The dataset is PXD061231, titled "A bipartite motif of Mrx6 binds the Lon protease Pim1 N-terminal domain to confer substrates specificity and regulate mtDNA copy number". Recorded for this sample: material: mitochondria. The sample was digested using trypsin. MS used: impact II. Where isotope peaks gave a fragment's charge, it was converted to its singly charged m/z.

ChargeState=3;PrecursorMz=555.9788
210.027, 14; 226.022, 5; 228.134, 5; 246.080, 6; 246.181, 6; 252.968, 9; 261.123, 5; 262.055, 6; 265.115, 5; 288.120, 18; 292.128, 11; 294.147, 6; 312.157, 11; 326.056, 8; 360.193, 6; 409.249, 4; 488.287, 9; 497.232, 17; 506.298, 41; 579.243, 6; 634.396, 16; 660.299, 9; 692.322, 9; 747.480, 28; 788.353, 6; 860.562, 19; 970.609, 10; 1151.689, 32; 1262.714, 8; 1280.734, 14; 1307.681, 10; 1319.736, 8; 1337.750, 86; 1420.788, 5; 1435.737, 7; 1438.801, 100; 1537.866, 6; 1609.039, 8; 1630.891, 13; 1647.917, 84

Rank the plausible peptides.
QVTGEYQLLKPYVK - 99%

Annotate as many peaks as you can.
| m/z | ion |
|---|---|
| 246.18 | y2 |
| 409.25 | y3 |
| 506.30 | y4 |
| 634.40 | y5 |
| 747.48 | y6 |
| 860.56 | y7 |
| 1151.69 | y9 |
| 1280.73 | y10 |
| 1337.75 | y11 |
| 1438.80 | y12 |
| 1537.87 | y13 |
| 228.13 | b2 |
| 488.29 | y4-H2O |
| 1262.71 | y10-H2O |
| 1319.74 | y11-H2O |
| 1420.79 | y12-H2O |
| 312.16 | b3-NH3 |
| 497.23 | b5-H2O |
| 660.30 | b6-H2O |
| 788.35 | b7-H2O |
| 261.12 | int PY |
| 288.12 | int TGE |
| 292.13 | int YQ |
| 360.19 | int PYV |